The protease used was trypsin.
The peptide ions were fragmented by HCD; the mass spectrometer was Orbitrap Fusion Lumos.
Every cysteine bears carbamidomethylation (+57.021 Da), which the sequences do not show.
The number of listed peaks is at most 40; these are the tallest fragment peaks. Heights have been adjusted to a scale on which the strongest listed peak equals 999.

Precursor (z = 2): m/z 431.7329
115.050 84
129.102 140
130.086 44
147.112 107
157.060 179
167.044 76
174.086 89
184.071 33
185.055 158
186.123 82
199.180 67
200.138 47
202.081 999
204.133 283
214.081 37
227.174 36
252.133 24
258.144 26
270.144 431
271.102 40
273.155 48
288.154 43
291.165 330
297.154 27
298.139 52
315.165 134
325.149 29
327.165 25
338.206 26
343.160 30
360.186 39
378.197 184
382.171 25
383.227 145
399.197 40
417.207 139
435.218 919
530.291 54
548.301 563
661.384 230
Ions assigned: y1 (147.112), y2 (204.133), y3 (291.165), y4 (378.197), y5 (435.218), y6 (548.301), y7 (661.384), b2 (202.081), b3 (315.165), y1-H2O (129.102), y1-NH3 (130.086), y2-H2O (186.123), y3-H2O (273.155), y4-H2O (360.186), y5-H2O (417.207), y6-H2O (530.291), b2-H2O (184.071), b2-NH3 (185.055), b3-H2O (297.154), b3-NH3 (298.139), a2 (174.086), int. LL-CO (199.180), int. LL (227.174), int. LGS (258.144)
Proposed sequence: SNLLGSSGK
How sure: almost certain, 99%
Mods: none
Elemental formula: C35H63N11O14
Precursor mass error: -5.0 ppm
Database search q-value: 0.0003
Residues the ladder does not order: S1-N2